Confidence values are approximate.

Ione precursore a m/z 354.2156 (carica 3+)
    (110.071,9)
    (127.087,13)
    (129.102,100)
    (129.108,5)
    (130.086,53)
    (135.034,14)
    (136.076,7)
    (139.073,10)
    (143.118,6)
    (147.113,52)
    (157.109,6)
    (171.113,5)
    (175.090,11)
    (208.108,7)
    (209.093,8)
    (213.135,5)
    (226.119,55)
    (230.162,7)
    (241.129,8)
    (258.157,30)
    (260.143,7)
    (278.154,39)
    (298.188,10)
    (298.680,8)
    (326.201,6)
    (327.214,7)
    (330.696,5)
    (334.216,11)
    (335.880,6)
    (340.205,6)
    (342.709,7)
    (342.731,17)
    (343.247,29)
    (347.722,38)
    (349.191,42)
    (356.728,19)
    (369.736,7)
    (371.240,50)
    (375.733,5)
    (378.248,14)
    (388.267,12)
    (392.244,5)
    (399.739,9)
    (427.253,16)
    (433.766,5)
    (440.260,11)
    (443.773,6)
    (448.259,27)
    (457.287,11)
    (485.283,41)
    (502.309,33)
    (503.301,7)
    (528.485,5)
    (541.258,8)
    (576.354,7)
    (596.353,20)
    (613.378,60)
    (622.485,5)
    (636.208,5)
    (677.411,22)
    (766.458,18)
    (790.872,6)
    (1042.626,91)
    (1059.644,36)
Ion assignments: {"147.11": "y1", "278.15": "y2", "349.19": "y3", "448.26": "y4", "576.35": "y5", "258.16": "b2", "371.24": "b3", "485.28": "b4", "613.38": "b5", "356.73": "b6^2", "392.24": "b7^2", "129.10": "y1-18", "130.09": "y1-17", "260.14": "y2-18", "241.13": "b2-17", "596.35": "b5-17", "298.19": "b5-18^2", "298.68": "b5-17^2", "347.72": "b6-18^2", "766.46": "b7-17", "230.16": "a2", "343.25": "a3", "457.29": "a4", "143.12": "internal VA-28", "171.11": "internal VA"}
Rank 1: RTLNKVAMK (confidence 99%)
PTMs: none
Calculated mass: 1059.6223 Da
Matched intensity: 57%
Cleavages seen: 7 of 8
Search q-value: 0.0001
Neutral mass: 1059.625 Da
Order not shown by the fragments: R1-T2

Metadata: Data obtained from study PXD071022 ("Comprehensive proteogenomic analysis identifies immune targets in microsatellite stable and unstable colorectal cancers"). The sample is from Homo sapiens. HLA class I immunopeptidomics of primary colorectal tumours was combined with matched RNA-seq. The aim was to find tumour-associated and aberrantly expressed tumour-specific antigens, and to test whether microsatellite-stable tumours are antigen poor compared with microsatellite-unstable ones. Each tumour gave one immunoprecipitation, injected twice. Conditions of this sample: material: primary tumor tissue (sigmoid colon); clinical group: colon adenocarcinoma; extract: HLA class I peptides (W6/32 immunoprecipitation). Protease treatment was omitted before the peptides were measured. Recorded on Orbitrap Ascend.